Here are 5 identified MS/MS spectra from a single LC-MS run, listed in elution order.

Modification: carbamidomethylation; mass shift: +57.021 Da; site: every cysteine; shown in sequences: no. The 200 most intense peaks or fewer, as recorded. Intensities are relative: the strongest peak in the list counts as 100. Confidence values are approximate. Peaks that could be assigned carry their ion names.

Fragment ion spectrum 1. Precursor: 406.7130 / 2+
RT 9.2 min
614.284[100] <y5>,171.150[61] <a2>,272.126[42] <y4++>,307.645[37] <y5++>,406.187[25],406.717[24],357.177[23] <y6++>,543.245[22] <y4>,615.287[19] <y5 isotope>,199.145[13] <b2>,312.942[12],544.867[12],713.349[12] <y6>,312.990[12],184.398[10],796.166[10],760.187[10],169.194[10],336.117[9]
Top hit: VVAHCAR
Chance of being right: 98%
Competing matches: nothing close

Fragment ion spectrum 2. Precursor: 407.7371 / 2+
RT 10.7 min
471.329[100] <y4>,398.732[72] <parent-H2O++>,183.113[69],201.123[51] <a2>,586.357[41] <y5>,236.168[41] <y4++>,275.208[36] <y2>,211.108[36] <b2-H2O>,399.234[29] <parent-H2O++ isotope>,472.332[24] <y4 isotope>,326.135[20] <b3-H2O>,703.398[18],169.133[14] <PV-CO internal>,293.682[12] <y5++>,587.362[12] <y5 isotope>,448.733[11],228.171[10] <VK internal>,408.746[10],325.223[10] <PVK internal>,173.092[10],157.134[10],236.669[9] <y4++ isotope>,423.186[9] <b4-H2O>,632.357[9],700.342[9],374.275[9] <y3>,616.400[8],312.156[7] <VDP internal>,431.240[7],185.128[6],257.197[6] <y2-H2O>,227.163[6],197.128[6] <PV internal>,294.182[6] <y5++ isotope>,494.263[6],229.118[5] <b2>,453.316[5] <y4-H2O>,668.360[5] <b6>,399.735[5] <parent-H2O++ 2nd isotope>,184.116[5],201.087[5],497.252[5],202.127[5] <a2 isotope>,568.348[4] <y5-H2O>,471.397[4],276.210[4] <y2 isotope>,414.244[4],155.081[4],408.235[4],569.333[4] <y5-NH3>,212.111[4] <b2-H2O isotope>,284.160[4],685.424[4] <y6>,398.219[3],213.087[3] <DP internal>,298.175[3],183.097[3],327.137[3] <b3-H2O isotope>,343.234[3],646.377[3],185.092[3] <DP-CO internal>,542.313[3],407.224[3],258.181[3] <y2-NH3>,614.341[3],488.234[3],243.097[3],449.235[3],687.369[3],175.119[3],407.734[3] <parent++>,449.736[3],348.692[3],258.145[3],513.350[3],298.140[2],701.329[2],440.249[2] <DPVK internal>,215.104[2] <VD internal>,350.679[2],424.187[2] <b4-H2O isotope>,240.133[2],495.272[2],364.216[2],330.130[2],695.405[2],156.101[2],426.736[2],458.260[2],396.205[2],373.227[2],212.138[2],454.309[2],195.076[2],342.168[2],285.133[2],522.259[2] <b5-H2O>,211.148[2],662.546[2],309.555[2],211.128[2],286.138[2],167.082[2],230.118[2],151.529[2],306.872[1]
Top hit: EVDPVKK
Chance of being right: 99%
Competing matches: nothing close

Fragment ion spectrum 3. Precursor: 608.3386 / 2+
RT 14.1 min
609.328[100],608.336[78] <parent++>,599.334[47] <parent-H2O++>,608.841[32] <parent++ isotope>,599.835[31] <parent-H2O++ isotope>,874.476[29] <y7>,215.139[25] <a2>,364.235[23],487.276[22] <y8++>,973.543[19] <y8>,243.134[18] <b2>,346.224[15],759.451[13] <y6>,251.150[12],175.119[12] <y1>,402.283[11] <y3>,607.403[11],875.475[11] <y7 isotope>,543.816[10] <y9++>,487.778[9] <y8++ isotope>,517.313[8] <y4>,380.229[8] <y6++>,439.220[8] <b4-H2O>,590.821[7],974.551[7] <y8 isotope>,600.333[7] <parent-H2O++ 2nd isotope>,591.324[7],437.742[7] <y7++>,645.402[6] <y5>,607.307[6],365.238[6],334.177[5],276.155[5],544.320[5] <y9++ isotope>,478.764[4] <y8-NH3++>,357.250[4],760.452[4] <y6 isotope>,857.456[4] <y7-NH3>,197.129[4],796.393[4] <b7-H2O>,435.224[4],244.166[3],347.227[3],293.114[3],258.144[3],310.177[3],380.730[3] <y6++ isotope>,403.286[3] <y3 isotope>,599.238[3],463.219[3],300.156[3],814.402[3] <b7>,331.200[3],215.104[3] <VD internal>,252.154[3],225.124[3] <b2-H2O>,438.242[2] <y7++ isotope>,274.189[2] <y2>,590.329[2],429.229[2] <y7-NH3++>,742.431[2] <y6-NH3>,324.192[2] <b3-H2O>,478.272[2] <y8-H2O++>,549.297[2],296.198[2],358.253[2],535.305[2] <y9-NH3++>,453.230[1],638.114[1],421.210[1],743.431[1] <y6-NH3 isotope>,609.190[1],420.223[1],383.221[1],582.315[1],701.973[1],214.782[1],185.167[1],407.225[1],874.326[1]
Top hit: ELVDNKDKVR
Chance of being right: 99%
Competing matches: nothing close

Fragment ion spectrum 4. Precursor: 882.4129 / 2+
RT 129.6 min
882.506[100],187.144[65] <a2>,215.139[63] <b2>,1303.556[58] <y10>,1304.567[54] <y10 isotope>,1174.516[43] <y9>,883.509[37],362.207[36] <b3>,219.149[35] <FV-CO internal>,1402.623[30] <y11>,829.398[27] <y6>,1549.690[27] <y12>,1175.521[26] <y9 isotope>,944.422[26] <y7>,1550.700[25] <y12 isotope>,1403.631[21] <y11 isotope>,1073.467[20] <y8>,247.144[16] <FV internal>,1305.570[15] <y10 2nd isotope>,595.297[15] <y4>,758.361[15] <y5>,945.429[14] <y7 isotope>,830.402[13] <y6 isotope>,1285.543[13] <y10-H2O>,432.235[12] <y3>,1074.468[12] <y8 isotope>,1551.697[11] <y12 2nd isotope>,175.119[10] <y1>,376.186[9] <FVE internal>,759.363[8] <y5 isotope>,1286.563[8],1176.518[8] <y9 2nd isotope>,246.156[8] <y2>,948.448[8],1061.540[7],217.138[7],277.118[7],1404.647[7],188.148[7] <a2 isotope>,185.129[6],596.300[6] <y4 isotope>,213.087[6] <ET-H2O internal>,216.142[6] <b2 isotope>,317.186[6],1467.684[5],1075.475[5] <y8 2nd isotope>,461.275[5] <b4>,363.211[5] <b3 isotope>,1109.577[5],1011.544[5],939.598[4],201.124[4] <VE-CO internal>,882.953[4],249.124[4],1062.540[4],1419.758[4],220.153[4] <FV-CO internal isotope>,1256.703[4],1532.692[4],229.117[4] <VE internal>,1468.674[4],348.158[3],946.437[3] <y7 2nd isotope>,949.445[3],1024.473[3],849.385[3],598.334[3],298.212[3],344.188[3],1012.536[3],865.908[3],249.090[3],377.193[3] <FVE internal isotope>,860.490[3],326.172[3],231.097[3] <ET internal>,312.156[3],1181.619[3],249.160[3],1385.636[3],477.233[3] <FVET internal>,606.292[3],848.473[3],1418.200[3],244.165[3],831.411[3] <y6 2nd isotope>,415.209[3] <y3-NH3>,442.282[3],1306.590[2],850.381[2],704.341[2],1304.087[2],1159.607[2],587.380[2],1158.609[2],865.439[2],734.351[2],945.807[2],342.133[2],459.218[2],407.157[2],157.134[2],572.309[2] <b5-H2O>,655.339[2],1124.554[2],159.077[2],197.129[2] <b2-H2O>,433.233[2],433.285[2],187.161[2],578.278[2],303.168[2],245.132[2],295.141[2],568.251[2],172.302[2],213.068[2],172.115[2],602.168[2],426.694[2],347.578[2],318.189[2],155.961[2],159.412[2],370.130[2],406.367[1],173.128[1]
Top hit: TIFVETEDAYYWAR
Chance of being right: 90%
Competing matches: nothing close

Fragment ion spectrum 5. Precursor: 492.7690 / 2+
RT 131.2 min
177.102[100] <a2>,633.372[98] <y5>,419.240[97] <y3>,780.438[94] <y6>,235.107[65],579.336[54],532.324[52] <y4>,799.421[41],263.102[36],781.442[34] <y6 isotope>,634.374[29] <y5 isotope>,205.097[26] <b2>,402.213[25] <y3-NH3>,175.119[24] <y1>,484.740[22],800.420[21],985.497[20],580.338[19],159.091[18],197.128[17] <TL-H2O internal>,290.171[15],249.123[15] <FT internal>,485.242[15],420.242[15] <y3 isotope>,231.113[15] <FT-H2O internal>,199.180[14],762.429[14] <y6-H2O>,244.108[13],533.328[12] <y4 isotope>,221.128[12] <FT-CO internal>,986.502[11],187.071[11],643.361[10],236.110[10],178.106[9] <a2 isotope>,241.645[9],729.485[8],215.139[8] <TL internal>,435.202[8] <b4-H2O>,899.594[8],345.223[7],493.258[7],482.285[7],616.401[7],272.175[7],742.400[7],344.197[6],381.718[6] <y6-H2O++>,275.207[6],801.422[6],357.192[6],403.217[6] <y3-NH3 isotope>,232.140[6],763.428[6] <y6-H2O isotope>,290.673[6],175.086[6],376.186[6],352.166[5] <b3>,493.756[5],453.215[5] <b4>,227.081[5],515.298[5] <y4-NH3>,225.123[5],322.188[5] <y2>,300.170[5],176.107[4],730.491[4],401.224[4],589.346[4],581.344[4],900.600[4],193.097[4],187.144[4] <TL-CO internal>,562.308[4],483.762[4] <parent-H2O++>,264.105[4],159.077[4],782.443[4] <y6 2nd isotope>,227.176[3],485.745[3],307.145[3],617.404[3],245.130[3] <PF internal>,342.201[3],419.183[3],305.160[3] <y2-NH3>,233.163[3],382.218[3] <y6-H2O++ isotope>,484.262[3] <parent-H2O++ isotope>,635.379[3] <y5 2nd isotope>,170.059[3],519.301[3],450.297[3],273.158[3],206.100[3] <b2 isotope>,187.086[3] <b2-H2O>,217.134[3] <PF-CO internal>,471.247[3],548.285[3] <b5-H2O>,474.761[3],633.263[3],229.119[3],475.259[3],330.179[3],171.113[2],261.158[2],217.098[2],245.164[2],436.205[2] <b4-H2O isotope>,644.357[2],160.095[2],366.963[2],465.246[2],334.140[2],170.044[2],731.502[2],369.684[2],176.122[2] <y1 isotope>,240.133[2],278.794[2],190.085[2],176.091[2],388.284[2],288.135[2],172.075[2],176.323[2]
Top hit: GFFTLPFR
Chance of being right: 99%
Competing matches: nothing close
Probable second peptide in the scan: DFIIWGYPHIGR (3+, m/z 491.93): y2 232.14, b2 263.10, y3 345.22, b3 376.19, y4 482.29, y5 579.34, y6 742.40, y7 799.42, y8 985.50

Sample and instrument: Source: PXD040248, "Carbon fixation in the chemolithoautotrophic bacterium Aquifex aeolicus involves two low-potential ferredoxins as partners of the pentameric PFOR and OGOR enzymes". The origin of the sample is Aquifex aeolicus. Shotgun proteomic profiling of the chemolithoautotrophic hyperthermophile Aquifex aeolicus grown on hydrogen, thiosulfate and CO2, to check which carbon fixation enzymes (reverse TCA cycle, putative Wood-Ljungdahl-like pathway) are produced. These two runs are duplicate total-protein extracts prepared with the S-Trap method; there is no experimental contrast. The sample: strain: VF5; material: cells; medium: SME mineral medium with H2/CO2 and thiosulfate; time: late exponential phase; extract: soluble fraction. The proteins had been digested by trypsin. The measurements used Q Exactive as the mass spectrometer and HCD for fragmentation.